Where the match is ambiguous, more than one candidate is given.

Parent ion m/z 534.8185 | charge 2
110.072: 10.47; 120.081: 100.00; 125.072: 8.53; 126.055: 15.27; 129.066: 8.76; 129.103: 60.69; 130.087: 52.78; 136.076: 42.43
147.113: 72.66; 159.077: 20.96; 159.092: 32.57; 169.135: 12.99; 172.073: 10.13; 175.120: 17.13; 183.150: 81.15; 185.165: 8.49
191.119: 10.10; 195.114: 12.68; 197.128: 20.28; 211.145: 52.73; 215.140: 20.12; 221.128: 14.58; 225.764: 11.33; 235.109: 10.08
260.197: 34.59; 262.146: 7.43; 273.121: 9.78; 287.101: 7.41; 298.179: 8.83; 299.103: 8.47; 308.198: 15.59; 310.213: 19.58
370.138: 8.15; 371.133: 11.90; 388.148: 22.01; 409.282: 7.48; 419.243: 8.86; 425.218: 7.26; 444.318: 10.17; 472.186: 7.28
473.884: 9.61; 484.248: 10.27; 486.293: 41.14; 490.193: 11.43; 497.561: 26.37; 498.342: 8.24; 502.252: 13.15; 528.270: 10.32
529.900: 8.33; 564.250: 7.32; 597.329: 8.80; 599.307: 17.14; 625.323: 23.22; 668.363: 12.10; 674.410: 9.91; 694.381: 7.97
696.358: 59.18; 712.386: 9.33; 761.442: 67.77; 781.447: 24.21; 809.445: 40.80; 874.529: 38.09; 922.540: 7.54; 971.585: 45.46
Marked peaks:
mz,ion
147.11,y1
260.20,y2
444.32,y4
674.41,y6
761.44,y7
874.53,y8
971.59,y9
486.29,y9^2
195.11,b2
308.20,b3
625.32,b6
696.36,b7
809.45,b8
129.10,y1-18
130.09,y1-17
597.33,a6
668.36,a7
781.45,a8
298.18,int PLS
528.27,int PLSTE
599.31,int PLSTEA
Ranking:
  PPLSTEALLK: very high
Mods: none
Formula: C49H85N11O15
Error: -0.2 ppm
Bond coverage: 8 of 9
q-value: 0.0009
Observed mass: 1067.622 Da
Specificity: one end was not made by the enzyme
Order not shown by the fragments: T5-E6

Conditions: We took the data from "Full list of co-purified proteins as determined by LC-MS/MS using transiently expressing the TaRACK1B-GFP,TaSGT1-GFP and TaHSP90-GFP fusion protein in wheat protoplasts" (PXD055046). Sample species: Triticum aestivum. Experimental condition: material: protoplasts; genotype: transient expression of TaSGT1-GFP; treatment: bait TaSGT1-GFP; time: 16 h after transfection; extract: immunoprecipitation eluate. The digestion used trypsin. Note that fragmentation was by HCD.